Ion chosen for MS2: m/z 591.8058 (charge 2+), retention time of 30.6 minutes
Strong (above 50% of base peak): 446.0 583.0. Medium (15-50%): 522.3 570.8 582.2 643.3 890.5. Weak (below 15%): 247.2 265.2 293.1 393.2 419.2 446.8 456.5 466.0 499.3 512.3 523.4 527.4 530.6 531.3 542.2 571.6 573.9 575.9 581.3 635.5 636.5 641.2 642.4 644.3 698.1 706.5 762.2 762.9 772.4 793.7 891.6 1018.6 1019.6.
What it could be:
1. EYPSALEFVK, probability 99%
Modified residues: none | Elemental formula: C56H83N11O17 | Calculated monoisotopic mass: 1181.5968 Da | Precursor mass error: +0.2 ppm | Intensity explained: 67% | Bonds covered: 7 of 9 | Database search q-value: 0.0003 | Precursor neutral mass: 1181.597 Da
Fragment annotation:
* 393.2 = y3 +FVK
* 522.3 = y4 +E
* 635.5 = y5 +L
* 706.5 = y6 +A
* 793.7 = y7 +S
* 890.5 = y8 +P
* 446.0 = y8++
* 527.4 = y9++ +Y
* 293.1 = b2 +EY
* 643.3 = b6-H2O
* 772.4 = b7-H2O
* 1018.6 = b9-H2O
* 265.2 = a2
* 583.0 = p-H2O++
* 523.4 = y4 13C
* 644.3 = b6-H2O 13C
* 891.6 = y8 13C
* 1019.6 = b9-H2O 13C

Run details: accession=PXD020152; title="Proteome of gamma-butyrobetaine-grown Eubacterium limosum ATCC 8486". Sample origin: Eubacterium limosum. Sample details: strain: ATCC 8486; genome: CP019962.1; material: cells; treatment: gamma-butyrobetaine as growth substrate; dose: 50 mM; medium: defined anaerobic low salt medium. The digest was prepared with trypsin. The instrument was Orbitrap Fusion. MS2 resolution: low (0.5 m/z tolerance).